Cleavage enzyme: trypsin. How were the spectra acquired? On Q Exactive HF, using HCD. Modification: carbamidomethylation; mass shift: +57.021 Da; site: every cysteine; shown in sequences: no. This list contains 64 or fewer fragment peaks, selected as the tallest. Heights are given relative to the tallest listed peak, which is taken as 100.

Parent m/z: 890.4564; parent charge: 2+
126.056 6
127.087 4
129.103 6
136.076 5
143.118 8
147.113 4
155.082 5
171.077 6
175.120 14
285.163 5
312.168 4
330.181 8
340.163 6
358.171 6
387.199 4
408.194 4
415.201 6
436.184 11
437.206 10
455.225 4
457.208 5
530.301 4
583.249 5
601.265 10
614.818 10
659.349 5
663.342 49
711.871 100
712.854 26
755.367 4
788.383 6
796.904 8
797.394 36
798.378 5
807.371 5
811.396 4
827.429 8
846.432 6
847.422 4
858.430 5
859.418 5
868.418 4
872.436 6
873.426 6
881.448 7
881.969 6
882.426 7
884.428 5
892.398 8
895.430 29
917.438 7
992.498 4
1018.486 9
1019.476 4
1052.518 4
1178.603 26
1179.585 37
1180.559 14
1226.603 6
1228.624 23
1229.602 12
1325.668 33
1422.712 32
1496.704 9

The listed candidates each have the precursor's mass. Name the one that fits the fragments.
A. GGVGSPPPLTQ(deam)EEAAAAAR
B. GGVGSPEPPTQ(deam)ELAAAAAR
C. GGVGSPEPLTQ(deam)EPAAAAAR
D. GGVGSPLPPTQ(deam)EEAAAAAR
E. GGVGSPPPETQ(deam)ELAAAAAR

Answer: A
Ion types: b and y; matched: 16 for A, 9 for B, 9 for C, 14 for D and 11 for E.

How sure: confident
Ions assigned:
ion	m/z
y1	175.120
y6	530.301
y7	659.349
y8	788.383
y9	917.438
y10	1018.486
y12	1228.624
y12(2+)	614.818
y13	1325.668
y13(2+)	663.342
y14	1422.712
y14(2+)	711.871
y15(2+)	755.367
b5	358.171
b6	455.225
b11	992.498
b5-H2O	340.163
b6-H2O	437.206
a5	330.181
parent-H2O(2+)	881.448